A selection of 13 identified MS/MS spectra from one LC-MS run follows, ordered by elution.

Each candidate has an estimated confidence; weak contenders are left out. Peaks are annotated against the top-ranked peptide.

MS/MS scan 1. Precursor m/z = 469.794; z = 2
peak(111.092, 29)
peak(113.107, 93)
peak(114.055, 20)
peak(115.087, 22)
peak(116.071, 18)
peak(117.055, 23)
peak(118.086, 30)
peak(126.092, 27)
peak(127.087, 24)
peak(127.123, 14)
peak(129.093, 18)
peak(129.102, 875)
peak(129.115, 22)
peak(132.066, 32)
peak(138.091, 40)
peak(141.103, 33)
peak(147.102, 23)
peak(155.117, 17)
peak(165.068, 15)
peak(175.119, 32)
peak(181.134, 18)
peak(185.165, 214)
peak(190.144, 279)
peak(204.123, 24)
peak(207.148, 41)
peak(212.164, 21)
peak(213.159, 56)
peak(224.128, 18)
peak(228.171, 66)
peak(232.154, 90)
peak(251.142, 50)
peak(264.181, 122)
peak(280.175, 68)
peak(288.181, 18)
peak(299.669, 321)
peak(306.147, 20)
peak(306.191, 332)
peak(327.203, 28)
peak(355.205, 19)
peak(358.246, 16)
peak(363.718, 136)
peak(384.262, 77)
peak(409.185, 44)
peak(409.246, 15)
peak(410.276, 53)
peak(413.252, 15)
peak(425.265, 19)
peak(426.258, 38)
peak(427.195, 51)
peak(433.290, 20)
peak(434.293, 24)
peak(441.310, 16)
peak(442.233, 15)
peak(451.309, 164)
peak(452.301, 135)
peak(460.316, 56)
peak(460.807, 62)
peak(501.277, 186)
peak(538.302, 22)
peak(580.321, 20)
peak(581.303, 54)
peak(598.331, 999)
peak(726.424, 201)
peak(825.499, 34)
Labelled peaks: imm R 129.115; y1 175.119; a2 185.165; b2 213.159; int(VK) 228.171; y5^2+ 251.142; y6^2+ 299.669; y7-NH3^2+ 355.205; y7^2+ 363.718; y8^2+ 413.252; y5 501.277; y6-H2O 580.321; y6-NH3 581.303; y6 598.331; y7 726.424; y8 825.499
Peptide call: IVKPPASAR
ID confidence: confident, 99%

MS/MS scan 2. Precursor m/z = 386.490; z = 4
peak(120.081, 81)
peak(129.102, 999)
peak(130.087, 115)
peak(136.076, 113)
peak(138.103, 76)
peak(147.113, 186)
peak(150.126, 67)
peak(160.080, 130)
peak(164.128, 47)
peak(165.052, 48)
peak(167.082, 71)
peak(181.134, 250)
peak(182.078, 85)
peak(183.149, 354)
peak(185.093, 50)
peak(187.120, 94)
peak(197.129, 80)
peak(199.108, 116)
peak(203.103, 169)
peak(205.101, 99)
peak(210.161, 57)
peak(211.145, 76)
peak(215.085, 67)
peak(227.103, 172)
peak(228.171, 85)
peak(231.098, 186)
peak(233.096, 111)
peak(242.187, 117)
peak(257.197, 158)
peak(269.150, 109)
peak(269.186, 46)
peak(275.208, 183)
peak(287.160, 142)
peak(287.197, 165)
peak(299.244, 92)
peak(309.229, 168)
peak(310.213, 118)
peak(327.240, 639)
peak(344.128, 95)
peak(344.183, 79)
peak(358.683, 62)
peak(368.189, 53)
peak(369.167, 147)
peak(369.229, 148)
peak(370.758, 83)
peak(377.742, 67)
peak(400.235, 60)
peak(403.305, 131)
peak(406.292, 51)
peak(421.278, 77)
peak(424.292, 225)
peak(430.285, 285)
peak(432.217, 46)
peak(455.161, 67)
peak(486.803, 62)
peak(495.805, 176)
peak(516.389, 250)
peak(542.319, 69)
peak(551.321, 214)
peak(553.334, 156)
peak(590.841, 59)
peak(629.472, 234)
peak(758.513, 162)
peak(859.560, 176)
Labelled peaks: y1-H2O 129.102; y1-NH3 130.087; y1 147.113; int(VP) 197.129; int(PE-CO) 199.108; int(TE-CO) 203.103; int(MT-CO) 205.101; b2-H2O 210.161; b2-NH3 211.145; int(MT-H2O) 215.085; int(PE) 227.103; b2 228.171; int(TE) 231.098; int(MT) 233.096; int(LK) 242.187; y2-H2O 257.197; y2 275.208; a3 299.244; b3-H2O 309.229; b3-NH3 310.213; b3 327.240; int(TEI) 344.183; y6-H2O^2+ 370.758; y3 403.305; y7-H2O^2+ 421.278; b4 424.292; y7^2+ 430.285; y8-H2O^2+ 486.803; y8^2+ 495.805; y4 516.389; y9-H2O^2+ 551.321; b5 553.334; y5 629.472; y6 758.513; y7 859.560
Peptide call: KVVPEMTEILKKK
ID confidence: confident, 99%

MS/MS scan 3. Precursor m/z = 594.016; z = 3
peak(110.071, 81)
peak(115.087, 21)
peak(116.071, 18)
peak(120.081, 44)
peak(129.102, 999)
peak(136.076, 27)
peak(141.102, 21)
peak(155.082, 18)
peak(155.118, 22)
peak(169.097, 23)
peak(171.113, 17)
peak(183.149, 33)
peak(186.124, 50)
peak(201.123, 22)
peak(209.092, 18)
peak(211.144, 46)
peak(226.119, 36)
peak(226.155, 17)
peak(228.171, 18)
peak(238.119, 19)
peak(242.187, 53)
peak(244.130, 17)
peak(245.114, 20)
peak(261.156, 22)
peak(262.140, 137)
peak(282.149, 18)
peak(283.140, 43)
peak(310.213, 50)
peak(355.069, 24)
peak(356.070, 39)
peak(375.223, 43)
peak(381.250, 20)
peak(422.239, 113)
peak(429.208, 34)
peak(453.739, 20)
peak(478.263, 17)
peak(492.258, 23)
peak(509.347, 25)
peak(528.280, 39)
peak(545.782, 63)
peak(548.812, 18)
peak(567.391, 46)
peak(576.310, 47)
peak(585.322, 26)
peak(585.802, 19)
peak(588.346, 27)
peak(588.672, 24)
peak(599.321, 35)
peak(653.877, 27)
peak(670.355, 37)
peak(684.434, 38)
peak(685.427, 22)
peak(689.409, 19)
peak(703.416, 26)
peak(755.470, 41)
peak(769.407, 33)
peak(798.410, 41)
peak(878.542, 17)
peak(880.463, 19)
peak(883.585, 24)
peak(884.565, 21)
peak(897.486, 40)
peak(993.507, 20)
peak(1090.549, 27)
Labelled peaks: y2-H2O 244.130; y2-NH3 245.114; y2 262.140; b3-NH3 283.140; int(PLV) 310.213; y3 375.223; int(APLV) 381.250; b4 429.208; b5 528.280; b11^2+ 548.812; precursor-NH3^3+ 588.346; b6 599.321; b13^2+ 653.877; b7 670.355; y6 684.434; b14^2+ 703.416; y7 755.470; b8 798.410; b9-NH3 880.463; b9 897.486
Peptide call: NGKEVAAQVKAPLVLKD
ID confidence: confident, 99%

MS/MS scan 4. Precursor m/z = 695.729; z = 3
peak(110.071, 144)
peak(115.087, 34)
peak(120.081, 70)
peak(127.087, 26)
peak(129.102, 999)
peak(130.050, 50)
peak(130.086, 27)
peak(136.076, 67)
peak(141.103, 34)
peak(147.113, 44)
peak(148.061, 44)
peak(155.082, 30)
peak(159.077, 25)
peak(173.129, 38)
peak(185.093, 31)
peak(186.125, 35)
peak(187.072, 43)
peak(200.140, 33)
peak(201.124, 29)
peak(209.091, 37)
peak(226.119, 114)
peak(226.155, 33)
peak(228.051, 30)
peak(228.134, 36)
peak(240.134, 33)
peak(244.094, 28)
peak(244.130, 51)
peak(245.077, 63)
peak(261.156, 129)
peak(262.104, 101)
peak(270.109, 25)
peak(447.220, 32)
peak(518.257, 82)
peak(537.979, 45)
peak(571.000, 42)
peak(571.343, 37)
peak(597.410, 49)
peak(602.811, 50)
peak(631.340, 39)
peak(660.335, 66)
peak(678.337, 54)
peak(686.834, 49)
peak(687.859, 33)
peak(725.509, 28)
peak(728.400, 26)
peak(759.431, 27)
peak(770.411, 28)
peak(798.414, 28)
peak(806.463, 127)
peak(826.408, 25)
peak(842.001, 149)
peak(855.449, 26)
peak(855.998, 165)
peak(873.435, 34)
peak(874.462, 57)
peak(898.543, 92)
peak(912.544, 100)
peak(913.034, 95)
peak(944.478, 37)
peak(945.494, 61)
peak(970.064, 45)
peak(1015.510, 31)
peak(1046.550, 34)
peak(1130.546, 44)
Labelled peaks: y1-H2O 130.050; y1 148.061; b3^2+ 186.125; y2-H2O 244.094; y2-NH3 245.077; y2 262.104; b5 597.410; b6 725.509; b14^2+ 806.463; b15^2+ 855.998; b16^2+ 912.544
Peptide call: RTLLIKTVETRDGQVINE
ID confidence: probable, 90%

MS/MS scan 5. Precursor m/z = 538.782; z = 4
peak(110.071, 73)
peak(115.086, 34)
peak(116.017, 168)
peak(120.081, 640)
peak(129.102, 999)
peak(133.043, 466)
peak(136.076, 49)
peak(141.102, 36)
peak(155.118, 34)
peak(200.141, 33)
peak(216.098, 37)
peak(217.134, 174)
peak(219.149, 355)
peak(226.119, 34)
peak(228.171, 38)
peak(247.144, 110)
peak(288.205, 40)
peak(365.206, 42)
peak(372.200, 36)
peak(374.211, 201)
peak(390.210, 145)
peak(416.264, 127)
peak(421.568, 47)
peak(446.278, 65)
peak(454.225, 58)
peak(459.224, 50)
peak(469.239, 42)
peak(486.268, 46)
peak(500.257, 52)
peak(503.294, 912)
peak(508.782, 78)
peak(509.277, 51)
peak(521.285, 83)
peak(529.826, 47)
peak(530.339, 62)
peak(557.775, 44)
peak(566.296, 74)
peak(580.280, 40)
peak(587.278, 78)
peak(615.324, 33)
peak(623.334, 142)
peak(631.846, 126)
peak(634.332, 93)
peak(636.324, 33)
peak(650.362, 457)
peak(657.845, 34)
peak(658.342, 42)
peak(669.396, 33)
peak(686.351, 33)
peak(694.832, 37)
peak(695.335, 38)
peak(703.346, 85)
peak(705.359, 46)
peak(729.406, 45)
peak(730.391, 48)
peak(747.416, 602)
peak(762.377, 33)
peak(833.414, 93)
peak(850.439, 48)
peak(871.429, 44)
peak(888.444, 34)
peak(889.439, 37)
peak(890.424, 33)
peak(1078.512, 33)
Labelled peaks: imm F 120.081; imm C(cam) 133.043; int(KA) 200.141; int(SQ) 216.098; a2 219.149; int(VK) 228.171; b2 247.144; y2 288.205; y6-H2O^2+ 365.206; int(SQR) 372.200; y6^2+ 374.211; y3 416.264; b4 446.278; y7^2+ 454.225; b14^3+ 469.239; b5-NH3 486.268; b5 503.294; b13^2+ 623.334; y5 650.362; b14-NH3^2+ 694.832; b14-NH3^2+ isotope 695.335; b14^2+ 703.346; b7 705.359; y6-H2O 729.406; y6-NH3 730.391; y6 747.416; b8 762.377; b9 833.414; y17^2+ 889.439; y7-NH3 890.424; y9 1078.512
Peptide call: FVKAGSDGAKIGNC[Carbamidomethyl]PFSQRL
ID confidence: confident, 99%

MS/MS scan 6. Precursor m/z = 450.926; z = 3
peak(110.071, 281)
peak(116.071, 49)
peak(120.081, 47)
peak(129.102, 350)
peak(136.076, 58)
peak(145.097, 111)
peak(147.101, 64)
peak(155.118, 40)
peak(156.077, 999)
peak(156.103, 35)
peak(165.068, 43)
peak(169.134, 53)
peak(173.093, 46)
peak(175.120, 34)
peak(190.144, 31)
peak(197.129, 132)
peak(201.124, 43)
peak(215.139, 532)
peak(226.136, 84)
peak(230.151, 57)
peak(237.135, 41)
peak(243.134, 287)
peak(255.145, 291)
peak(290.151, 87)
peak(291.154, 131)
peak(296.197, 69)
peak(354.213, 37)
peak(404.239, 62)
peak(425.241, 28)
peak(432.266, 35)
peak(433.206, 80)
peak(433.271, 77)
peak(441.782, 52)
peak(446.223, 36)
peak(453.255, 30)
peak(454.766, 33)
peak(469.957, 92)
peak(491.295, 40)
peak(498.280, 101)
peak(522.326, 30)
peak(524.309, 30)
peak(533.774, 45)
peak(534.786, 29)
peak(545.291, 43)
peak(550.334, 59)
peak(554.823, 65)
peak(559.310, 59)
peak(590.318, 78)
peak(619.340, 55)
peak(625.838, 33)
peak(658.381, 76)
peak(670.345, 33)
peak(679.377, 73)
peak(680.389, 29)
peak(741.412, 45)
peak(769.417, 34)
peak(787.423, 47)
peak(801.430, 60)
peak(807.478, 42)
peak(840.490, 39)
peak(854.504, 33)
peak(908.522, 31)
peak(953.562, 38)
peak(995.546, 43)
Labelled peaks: imm H 110.071; y1 156.077; int(VP-CO) 169.134; int(VP) 197.129; int(IS) 201.124; a2 215.139; y4^2+ 226.136; int(TK) 230.151; y2-H2O 237.135; b2 243.134; y2 255.145; int(VPV) 296.197; y3 354.213; y7^2+ 404.239; b4-H2O 425.241; int(STKE) 446.223; y8^2+ 454.766; y9^2+ 498.280; y5 550.334; y10^2+ 554.823; y11^2+ 619.340; y6 679.377; b7 801.430; y7 807.478; y8 908.522; y9 995.546
Peptide call: LEISTKEVPVVH
ID confidence: confident, 99%

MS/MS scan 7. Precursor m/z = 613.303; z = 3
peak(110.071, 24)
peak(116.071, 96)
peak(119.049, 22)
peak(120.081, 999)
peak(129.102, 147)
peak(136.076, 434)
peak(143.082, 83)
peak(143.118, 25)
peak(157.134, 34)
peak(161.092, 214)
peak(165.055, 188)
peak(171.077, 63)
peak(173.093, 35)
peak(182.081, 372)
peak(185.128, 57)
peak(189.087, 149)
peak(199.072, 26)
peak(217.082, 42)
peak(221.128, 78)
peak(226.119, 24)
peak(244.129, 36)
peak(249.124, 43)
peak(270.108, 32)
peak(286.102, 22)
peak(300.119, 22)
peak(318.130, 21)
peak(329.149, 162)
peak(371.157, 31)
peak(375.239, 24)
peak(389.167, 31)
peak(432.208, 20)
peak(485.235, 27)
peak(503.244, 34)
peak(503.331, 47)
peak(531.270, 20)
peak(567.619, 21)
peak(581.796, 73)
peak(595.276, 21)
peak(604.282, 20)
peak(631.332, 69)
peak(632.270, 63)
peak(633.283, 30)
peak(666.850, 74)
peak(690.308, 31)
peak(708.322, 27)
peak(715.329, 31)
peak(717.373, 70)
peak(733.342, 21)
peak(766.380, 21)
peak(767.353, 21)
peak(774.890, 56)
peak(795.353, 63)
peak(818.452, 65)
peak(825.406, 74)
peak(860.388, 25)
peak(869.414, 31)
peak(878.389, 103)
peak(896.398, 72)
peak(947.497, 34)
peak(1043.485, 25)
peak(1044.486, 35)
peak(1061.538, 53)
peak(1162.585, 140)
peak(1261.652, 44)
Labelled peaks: a2 161.092; b2-H2O 171.077; b2 189.087; int(TDT-H2O) 300.119; int(TDT) 318.130; y3 375.239; int(TDTA) 389.167; y4 503.331; y8^2+ 531.270; y9^2+ 581.796; y10^2+ 631.332; y11^2+ 666.850; y12^2+ 717.373; y13-NH3^2+ 766.380; y13^2+ 774.890; y6 818.452; y14^2+ 825.406; y7 947.497; y8 1061.538; y9 1162.585; y10 1261.652
Peptide call: TSTDTAVTNEWEKRLS
ID confidence: confident, 99%

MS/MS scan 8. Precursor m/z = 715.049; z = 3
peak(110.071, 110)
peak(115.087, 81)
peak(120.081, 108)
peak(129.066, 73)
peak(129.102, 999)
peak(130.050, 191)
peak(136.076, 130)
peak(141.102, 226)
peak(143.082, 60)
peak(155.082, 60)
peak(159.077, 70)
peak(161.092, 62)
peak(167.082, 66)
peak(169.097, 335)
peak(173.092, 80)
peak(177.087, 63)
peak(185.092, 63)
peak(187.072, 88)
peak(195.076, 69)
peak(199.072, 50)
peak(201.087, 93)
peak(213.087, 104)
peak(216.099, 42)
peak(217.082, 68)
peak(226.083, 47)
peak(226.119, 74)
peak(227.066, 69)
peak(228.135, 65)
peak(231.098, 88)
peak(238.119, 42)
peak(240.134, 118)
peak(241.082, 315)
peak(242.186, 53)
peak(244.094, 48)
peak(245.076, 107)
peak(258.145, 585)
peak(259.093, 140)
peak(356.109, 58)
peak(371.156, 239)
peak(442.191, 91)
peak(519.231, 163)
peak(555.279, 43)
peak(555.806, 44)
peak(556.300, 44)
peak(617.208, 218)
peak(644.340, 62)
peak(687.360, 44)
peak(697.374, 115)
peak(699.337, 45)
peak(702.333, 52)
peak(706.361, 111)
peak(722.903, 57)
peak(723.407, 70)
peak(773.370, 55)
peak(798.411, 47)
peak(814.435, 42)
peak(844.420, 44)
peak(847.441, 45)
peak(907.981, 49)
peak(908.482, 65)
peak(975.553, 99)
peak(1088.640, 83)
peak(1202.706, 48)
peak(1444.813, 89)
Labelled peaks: imm Y 136.076; y2-H2O 143.082; y2 161.092; y3-H2O 240.134; b2 242.186; y3 258.145; y8 699.337; b12^2+ 722.903; b12^2+ isotope 723.407; b16^2+ 907.981; b16^2+ isotope 908.482; b8 975.553; b9 1088.640; b12 1444.813
Peptide call: IKYIKDDVILNEPSADAPAA
ID confidence: probable, 90%

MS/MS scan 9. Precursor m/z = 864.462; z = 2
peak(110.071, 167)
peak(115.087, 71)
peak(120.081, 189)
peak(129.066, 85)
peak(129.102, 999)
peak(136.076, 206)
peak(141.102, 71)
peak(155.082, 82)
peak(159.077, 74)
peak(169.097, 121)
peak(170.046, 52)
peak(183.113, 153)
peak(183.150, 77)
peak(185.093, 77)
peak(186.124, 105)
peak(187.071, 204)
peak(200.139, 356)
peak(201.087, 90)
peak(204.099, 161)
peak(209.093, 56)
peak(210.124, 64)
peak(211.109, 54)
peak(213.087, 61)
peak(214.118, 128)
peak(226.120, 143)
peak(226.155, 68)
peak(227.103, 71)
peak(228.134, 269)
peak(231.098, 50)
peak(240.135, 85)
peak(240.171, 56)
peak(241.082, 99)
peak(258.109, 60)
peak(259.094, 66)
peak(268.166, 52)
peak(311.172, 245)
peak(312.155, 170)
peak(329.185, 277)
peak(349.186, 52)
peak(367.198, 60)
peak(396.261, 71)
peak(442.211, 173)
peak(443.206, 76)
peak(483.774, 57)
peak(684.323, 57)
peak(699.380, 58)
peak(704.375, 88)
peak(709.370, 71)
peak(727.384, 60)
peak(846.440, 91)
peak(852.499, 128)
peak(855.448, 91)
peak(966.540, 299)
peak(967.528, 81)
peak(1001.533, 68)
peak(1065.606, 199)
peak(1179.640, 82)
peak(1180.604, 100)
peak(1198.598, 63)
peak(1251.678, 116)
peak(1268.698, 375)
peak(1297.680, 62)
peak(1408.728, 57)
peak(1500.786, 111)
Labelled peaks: y2-NH3 187.071; a2 200.139; y2 204.099; b2-H2O 210.124; b2-NH3 211.109; int(VGG) 214.118; b2 228.134; int(PGI) 268.166; b3-H2O 311.172; b3-NH3 312.155; b3 329.185; int(PGIK) 396.261; b4-H2O 442.211; b15-H2O^2+ 704.375; b7-H2O 709.370; b7 727.384; precursor-H2O^2+ 855.448; y11 1001.533; y14-NH3 1251.678; y14 1268.698; b15-NH3 1408.728; y16 1500.786
Peptide call: QVTMPGIKVGGSGVNVNA
ID confidence: probable, 90%

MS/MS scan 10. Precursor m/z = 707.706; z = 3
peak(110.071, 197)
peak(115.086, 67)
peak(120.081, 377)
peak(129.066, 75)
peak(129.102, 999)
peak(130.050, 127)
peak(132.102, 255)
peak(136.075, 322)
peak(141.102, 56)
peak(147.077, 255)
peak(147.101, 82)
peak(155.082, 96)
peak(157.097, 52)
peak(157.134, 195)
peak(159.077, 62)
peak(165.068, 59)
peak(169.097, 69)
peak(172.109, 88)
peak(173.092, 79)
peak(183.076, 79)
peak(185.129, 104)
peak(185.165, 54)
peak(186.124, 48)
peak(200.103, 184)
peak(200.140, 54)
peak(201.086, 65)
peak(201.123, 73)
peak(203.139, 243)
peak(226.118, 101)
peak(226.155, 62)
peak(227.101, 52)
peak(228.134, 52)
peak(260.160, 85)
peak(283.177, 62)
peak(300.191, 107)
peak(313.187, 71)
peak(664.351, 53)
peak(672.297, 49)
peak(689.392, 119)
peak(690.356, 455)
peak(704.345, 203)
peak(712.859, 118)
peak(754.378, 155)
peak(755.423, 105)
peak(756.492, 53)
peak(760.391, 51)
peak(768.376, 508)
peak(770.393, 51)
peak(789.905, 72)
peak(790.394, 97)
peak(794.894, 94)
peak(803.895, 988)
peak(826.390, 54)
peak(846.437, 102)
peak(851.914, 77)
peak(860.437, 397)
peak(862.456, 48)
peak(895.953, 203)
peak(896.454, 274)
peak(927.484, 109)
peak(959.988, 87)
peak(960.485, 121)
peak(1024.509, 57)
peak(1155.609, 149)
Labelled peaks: imm H 110.071; y1 132.102; y2-H2O 185.129; y2 203.139; y3-H2O 313.187; b13^2+ 704.345; b14^2+ 768.376; b15-H2O^2+ 794.894; b15^2+ 803.895; b16-NH3^2+ 851.914; b16^2+ 860.437; b17^2+ 895.953; b17^2+ isotope 896.454; b9 927.484; b18^2+ 959.988; b18^2+ isotope 960.485; b11 1155.609
Peptide call: RIVITGDGDIDHDQALAQAI
ID confidence: probable, 90%

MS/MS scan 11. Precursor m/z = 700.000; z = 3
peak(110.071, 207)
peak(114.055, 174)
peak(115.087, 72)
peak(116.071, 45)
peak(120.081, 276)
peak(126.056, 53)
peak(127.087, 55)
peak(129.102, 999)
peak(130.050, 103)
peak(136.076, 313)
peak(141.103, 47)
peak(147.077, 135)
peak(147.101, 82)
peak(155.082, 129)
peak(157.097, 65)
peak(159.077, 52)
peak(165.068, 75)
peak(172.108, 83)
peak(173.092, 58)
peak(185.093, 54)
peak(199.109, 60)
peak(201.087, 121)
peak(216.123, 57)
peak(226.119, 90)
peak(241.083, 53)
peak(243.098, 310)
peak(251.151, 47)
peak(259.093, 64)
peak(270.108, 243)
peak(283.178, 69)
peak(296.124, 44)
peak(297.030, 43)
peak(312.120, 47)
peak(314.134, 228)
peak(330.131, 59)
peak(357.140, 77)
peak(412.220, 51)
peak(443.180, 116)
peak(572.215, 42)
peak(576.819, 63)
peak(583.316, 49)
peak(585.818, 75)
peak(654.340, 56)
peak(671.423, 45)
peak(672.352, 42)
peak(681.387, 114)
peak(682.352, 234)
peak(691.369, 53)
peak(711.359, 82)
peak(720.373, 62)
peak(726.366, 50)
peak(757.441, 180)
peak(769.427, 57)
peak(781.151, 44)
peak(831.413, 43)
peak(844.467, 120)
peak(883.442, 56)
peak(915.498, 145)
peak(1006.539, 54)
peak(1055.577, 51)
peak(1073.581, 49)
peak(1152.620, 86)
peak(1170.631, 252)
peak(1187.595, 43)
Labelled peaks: b1 114.055; imm F 120.081; y2 147.077; b2 243.098; int(PGD) 270.108; b3-H2O 296.124; int(EAE-H2O) 312.120; b3 314.134; int(EAE) 330.131; int(SPGD) 357.140; b4 443.180; b5 572.215; y12-H2O^2+ 576.819; y12^2+ 585.818; y15-H2O^2+ 711.359; y15^2+ 720.373; y7 757.441; y8 844.467; y9 915.498; y11-H2O 1055.577; y11 1073.581; y12-H2O 1152.620; y12 1170.631
Peptide call: [Acetyl]-AEAEESPGDPGTASPRPLFAG
ID confidence: confident, 99%

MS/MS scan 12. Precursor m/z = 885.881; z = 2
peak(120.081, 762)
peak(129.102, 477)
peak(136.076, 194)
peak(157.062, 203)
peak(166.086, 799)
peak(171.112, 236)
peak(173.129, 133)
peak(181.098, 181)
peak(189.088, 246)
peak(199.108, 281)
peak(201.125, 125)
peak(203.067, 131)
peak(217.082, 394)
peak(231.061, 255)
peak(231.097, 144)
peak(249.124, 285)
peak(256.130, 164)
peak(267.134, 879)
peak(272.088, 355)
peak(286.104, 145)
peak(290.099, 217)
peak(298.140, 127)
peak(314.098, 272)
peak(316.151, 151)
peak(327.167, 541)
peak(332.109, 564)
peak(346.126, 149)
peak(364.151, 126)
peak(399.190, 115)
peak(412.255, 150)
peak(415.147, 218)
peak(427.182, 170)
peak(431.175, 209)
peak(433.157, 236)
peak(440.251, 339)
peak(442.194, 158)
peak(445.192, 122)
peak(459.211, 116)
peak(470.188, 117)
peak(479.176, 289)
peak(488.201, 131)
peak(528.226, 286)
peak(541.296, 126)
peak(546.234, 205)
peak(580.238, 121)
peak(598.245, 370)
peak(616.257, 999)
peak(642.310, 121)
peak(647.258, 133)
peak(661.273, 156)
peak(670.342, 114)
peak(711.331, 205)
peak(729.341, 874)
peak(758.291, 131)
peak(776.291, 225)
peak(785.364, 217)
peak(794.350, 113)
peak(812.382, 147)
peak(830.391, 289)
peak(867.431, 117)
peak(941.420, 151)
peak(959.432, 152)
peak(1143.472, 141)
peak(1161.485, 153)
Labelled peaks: imm F 120.081; b2-H2O 157.062; y1 166.086; int(PT-CO) 171.112; int(SI-CO) 173.129; int(PT-H2O) 181.098; int(DT-CO) 189.088; int(PT) 199.108; int(SI) 201.125; int(SD) 203.067; int(DT) 217.082; int(DD) 231.061; int(TE) 231.097; y2-H2O 249.124; int(PTG) 256.130; y2 267.134; b3-H2O 272.088; b3 290.099; int(DSI-H2O) 298.140; int(EDS-H2O) 314.098; int(DSI) 316.151; int(PTGA) 327.167; int(EDS) 332.109; int(TED) 346.126; y3-H2O 364.151; int(DSID) 431.175; int(TEDS) 433.157; int(PTGAL) 440.251; int(EDSI) 445.192; int(LTED) 459.211; b5-H2O 470.188; y4-H2O 479.176; b5 488.201; int(PTGALT) 541.296; b7-H2O 598.245; b7 616.257; b8-H2O 711.331; b8 729.341; b9-H2O 812.382; b9 830.391; b10-H2O 941.420; b10 959.432; b12-H2O 1143.472; b12 1161.485
Peptide call: SSDPTGALTEDSIDDTF
ID confidence: confident, 99%

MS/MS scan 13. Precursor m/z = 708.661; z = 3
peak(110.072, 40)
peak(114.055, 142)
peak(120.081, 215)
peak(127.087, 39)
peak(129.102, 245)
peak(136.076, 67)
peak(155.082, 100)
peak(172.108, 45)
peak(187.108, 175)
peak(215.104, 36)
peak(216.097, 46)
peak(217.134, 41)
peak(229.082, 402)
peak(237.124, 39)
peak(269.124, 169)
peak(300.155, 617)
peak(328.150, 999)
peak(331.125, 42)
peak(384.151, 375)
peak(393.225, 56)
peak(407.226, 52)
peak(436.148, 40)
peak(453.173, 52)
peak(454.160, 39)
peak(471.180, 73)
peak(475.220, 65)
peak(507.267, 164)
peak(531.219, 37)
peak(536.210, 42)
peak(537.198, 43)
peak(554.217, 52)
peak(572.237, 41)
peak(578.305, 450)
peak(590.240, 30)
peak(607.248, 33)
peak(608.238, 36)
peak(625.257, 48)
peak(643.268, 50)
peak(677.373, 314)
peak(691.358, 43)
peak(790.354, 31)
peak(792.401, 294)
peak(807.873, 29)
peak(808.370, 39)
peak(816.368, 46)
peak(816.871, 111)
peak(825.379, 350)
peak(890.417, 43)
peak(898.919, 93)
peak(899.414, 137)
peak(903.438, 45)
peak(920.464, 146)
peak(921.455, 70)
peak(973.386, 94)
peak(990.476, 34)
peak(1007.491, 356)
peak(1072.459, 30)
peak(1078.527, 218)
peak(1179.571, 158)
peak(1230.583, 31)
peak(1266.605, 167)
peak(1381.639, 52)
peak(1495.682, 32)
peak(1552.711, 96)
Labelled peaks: b1 114.055; imm F 120.081; int(PG-CO) 127.087; int(PG) 155.082; int(DV-CO) 187.108; int(DV) 215.104; int(SQ) 216.097; b2 229.082; y2 237.124; int(PGN) 269.124; a3 300.155; b3 328.150; int(SQD) 331.125; int(PGND) 384.151; y3 393.225; int(PGNDS) 471.180; b4 475.220; y4 507.267; y5 578.305; y6 677.373; y7 792.401; y16-H2O^2+ 816.368; y16-NH3^2+ 816.871; y16^2+ 825.379; y17^2+ 898.919; y17^2+ isotope 899.414; y8-NH3 903.438; y8 920.464; y9 1007.491; y10 1078.527; y11 1179.571; y12 1266.605; y13 1381.639; y14 1495.682; y15 1552.711
Peptide call: [Acetyl]-ADVFPGNDSTASQDVANRFA
ID confidence: confident, 99%

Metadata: The biological source of the sample is Homo sapiens. The study asks how the H3K27M histone mutation shapes HLA class I peptide presentation in paediatric diffuse midline glioma. Patient-derived H3K27M-mutant cell lines and isogenic lines with the mutant allele knocked out were profiled by immunopeptidomics, basal and after IFN-gamma stimulation. This subset holds the untreated BT245 parental and knockout samples, each as two acetonitrile fraction pools. Recorded for this sample: strain: BT245; material: cells; genotype: H3K27M knockout (mutant H3F3A allele disrupted); health: diffuse midline glioma, H3K27-altered; treatment: untreated; medium: tumour stem medium; extract: HLA class I immunoprecipitation (W6/32). The analysis was done without digesting the sample with a protease. Spectra were acquired by HCD fragmentation; the instrument was Orbitrap Exploris 480.